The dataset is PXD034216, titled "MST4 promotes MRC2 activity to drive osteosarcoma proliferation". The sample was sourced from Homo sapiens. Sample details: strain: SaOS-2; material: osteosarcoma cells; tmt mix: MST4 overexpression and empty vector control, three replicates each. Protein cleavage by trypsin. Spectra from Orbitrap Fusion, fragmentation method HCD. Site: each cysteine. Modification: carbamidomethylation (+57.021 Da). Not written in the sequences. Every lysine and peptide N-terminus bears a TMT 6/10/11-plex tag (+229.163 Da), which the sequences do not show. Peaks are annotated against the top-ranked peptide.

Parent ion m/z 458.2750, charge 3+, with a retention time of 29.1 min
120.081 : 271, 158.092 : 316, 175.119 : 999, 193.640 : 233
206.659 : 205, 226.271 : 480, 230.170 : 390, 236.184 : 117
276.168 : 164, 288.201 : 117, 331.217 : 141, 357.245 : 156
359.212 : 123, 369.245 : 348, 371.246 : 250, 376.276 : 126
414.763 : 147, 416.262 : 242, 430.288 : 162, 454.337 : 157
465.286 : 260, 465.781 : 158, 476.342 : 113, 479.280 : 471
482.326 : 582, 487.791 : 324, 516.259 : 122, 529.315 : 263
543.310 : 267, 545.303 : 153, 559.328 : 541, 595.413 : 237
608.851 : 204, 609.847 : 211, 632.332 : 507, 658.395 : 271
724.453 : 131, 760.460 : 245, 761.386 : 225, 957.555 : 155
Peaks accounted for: 175.12 = y1+, 288.20 = y2+, 416.26 = y3+, 545.30 = y4+, 632.33 = y5+, 761.39 = y6+, 193.64 = b1++, 371.25 = b4++, 414.76 = b5++, 957.56 = b6+, 479.28 = b6++, 543.31 = b7++, 158.09 = y1-NH3+, 482.33 = b2-NH3+, 595.41 = b3-NH3+, 724.45 = b4-NH3+, 230.17 = intact tag
Hits:
  RLLESEQLR, 99%
Modified residues: only the fixed ones
Calculated monoisotopic mass: 1371.8037 Da
Error: -0.4 ppm
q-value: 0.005
Protein's organism: Homo sapiens
Precursor neutral mass: 1371.803 Da